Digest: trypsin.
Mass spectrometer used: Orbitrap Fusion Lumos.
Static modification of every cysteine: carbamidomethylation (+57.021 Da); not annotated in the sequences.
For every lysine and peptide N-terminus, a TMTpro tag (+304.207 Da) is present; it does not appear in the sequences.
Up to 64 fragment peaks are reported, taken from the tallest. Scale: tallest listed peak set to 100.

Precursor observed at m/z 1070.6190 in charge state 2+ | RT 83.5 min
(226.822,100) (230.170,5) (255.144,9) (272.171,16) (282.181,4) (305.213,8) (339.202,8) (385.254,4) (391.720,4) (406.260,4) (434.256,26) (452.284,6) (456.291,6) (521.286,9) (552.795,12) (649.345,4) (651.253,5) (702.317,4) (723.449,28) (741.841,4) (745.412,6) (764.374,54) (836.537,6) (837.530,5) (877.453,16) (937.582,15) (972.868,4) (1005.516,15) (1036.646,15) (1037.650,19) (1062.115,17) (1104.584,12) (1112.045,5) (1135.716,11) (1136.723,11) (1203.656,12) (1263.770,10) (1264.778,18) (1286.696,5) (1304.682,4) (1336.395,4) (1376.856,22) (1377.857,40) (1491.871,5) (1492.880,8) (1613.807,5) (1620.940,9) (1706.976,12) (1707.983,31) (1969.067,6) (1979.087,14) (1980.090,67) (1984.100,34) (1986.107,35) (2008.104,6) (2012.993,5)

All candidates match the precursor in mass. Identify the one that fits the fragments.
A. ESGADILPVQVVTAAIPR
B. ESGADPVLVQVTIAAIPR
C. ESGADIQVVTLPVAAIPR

Option C: ESGADIQVVTLPVAAIPR. A count of matched b and y ions gives 12 for A, 10 for B and 21 for C.

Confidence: confident
Fragment assignments: 764.37 b5 | 723.45 y7 | 434.26 b1 | 1376.86 y13 | 1062.12 p-17^2 | 877.45 b6 | 272.17 y2 | 1005.52 b7 | 937.58 y9 | 1036.65 y10 | 1104.58 b8 | 1706.98 y17 | 1203.66 b9 | 1136.72 y11 isotope | 1135.72 y11 | 1263.77 y12 | 521.29 b2 | 255.14 y2-17 | 339.20 internal PVAA | 1492.88 y14 isotope | 305.21 tag ion | 836.54 y8 | 452.28 internal PVAAI | 456.29 y4 | 1491.87 y14 | 1286.70 b10-18 | 406.26 a1 | 1304.68 b10 | 385.25 y3 | 282.18 internal AIP | 649.35 b4